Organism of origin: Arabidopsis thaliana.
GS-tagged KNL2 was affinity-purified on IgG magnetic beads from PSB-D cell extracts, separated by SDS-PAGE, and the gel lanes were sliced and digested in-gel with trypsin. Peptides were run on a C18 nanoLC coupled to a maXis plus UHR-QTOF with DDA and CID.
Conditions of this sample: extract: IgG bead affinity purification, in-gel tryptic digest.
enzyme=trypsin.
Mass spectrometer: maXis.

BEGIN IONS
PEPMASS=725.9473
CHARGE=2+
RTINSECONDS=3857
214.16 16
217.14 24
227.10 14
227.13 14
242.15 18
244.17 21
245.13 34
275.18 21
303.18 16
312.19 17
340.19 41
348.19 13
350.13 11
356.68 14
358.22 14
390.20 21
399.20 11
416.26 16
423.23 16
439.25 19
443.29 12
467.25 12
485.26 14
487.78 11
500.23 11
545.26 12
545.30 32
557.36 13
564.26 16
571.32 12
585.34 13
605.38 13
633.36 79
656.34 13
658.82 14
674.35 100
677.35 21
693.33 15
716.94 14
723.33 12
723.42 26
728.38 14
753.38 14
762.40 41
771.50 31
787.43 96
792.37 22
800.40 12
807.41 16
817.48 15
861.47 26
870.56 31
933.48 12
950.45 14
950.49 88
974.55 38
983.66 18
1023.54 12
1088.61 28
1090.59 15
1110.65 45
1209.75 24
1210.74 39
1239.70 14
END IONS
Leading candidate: QIPELVTLSLLPK (confidence 90%)
Modified residues: none; Elemental formula: C68H119N15O19; Cleavages seen: 6 of 12; Precursor neutral mass: 1449.880 Da; Order not shown by the fragments: Q1-I2, P3-E4, T7-L8, S9-L11, P12-K13
Fragment ions:
m/z 771.50: y7+
m/z 870.56: y8+
m/z 1209.75: y11+
m/z 244.17: y2+
m/z 983.66: y9+
m/z 242.15: b2+
m/z 214.16: a2+
m/z 716.94: precursor-H2O++
m/z 557.36: y5+
m/z 605.38: y11++
Probable co-eluting peptide: LTDSFLDGTSSVYLEELQR/3 at m/z 725.03, with y2+ 303.18, y3+ 416.26, y4+ 545.30, y5+ 674.35, b6+ 677.35, y6+ 787.43, b9+ 950.45, y7+ 950.49